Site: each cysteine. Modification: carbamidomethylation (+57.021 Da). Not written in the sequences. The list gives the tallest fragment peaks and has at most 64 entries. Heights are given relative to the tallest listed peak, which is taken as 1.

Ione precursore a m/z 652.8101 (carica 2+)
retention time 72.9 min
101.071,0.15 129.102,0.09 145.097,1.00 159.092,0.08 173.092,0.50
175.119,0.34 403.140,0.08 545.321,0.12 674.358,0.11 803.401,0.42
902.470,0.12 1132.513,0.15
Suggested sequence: TADDVEEWIAR (confidence 99%)
Formula: C56H85N15O21; Share of listed intensity explained: 92%; Bonds covered: 6 of 10; Observed mass: 1303.606 Da; Order not shown by the fragments: T1-A2, W8-A10
What each peak is: y1 at 175.119, y4 at 545.321, y5 at 674.358, y6 at 803.401, y7 at 902.470, y9 at 1132.513, b2 at 173.092, b4 at 403.140, a2 at 145.097, immonium W at 159.092

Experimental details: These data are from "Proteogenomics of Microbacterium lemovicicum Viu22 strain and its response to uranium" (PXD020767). Source organism: Microbacterium sp. LEw-1055. The sample: strain: Viu22. Cleaved with trypsin. Data were collected on Q Exactive HF.